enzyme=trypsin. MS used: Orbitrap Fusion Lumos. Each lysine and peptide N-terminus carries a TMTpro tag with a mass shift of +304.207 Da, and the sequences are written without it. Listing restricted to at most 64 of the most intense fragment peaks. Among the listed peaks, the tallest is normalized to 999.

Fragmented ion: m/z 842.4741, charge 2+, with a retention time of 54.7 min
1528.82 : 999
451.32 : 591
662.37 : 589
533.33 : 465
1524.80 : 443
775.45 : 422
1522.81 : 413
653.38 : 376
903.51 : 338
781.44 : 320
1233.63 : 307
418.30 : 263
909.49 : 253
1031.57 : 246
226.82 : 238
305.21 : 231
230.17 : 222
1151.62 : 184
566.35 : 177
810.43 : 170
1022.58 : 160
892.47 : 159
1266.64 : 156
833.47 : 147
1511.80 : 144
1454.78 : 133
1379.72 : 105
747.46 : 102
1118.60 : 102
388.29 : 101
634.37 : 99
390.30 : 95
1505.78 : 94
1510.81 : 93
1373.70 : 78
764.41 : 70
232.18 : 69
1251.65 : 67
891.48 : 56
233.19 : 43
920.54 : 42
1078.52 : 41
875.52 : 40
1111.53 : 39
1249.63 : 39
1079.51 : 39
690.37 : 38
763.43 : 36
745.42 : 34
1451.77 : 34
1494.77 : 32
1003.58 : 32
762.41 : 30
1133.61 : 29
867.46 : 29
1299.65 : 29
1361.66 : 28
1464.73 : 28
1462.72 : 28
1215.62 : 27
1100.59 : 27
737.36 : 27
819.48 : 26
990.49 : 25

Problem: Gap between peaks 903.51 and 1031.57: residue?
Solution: That is a gap of 128.06, so it matches glutamine (Q) (residue mass 128.06).

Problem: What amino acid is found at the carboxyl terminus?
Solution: That is lysine (K).

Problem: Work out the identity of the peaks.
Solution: y1 (451.32); y2 (566.35); y3 (653.38); y4 (781.44); y5 (909.49); y6 (1022.58); y7 (1151.62); y8 (1266.64); b1 (418.30); b2 (533.33); b3 (662.37); b4 (775.45); b5 (903.51); b6 (1031.57); b7 (1118.60); b8 (1233.63); y4-H2O (763.43); y4-NH3 (764.41); y5-H2O (891.48); y5-NH3 (892.47); y7-H2O (1133.61); y8-NH3 (1249.63); b7-H2O (1100.59); b8-H2O (1215.62); a1 (390.30); a3 (634.37); a4 (747.46); a5 (875.52); precursor-H2O²⁺ (833.47); intact tag (305.21)

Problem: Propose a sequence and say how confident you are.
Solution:
1. LDEIQQSDK, probability 99%